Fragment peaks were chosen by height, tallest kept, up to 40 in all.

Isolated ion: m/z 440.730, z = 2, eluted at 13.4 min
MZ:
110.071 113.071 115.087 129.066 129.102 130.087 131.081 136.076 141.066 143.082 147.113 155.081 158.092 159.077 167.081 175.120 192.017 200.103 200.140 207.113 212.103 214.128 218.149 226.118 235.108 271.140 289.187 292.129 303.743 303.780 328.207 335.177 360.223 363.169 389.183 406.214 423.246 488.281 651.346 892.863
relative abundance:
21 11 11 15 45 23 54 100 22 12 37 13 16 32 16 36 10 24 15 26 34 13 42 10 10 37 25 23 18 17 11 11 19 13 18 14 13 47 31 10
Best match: ASAYGAAAAK (99%)
Formula: C38H61N11O13 | Theoretical neutral mass: 879.4450 Da | Explained intensity: 73% | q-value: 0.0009 | From protein: 1-Acylglycerol-3-phosphate O-acyltransferase 4, isoform A (Agpat4, Q9VV49) | Measured neutral mass: 879.445 Da
Labelled peaks: 147.113 [y1]; 218.149 [y2]; 289.187 [y3]; 360.223 [y4]; 488.281 [y6]; 651.346 [y7]; 159.077 [b2]; 129.102 [y1-18]; 130.087 [y1-17]; 200.140 [y2-18]; 141.066 [b2-18]; 212.103 [b3-18]; 131.081 [a2]; 115.087 [internal-AA-28]; 129.066 [internal-GA]; 143.082 [internal-AA]; 200.103 [internal-GAA]; 207.113 [internal-AY-28]; 235.108 [internal-AY]; 271.140 [internal-GAAA]; 292.129 [internal-AYG]; 363.169 [internal-AYGA]; 136.076 [immonium Y]

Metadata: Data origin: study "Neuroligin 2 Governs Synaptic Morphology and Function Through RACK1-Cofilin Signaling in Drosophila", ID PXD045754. Sample species: Drosophila melanogaster. Protein digestion was performed with trypsin. MS2 spectra: HCD, acquired on Q Exactive.